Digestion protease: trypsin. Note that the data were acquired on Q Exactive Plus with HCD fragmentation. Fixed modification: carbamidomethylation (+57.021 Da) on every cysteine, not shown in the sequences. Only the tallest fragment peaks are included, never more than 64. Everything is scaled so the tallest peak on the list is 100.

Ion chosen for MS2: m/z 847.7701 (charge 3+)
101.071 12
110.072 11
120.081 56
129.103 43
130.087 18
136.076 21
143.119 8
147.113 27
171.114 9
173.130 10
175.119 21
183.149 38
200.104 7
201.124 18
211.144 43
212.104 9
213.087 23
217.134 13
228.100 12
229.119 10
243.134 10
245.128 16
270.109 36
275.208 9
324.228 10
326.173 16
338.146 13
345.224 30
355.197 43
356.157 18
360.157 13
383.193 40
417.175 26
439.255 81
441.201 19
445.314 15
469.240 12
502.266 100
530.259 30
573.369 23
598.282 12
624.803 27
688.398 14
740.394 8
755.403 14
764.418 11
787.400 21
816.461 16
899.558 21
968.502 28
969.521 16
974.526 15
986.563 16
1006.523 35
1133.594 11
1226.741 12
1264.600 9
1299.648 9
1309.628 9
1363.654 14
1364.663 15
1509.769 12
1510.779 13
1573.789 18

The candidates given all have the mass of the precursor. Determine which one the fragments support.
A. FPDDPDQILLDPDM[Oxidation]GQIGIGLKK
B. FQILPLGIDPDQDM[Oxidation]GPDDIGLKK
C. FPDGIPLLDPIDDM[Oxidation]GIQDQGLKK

Answer: C
Matched fragment ions of the b and y series: 5 for A, 4 for B and 18 for C.

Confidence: 0.99
Marked peaks: 101.071 (Imm-Q) | 120.081 (Imm-F) | 129.103 (y1-H2O) | 130.087 (y1-NH3) | 147.113 (y1) | 217.134 (a2) | 245.128 (b2) | 270.109 (internal PDG) | 275.208 (y2) | 324.228 (internal IPL) | 326.173 (internal LDP) | 360.157 (b3) | 383.193 (internal PDGI) | 417.175 (b4) | 439.255 (internal PLLD) | 441.201 (internal DPID) | 445.314 (y4) | 502.266 (a5) | 530.259 (b5) | 573.369 (y5) | 688.398 (y6) | 740.394 (b7) | 755.403 (y14-CH4SO++) | 787.400 (y14++) | 816.461 (y7) | 968.502 (b9) | 969.521 (y9-NH3) | 974.526 (y18-CH4SO++) | 986.563 (y9) | 1006.523 (y18++) | 1133.594 (y10) | 1299.648 (y12-CH4SO) | 1363.654 (y12) | 1364.663 (y12 13C) | 1573.789 (y14)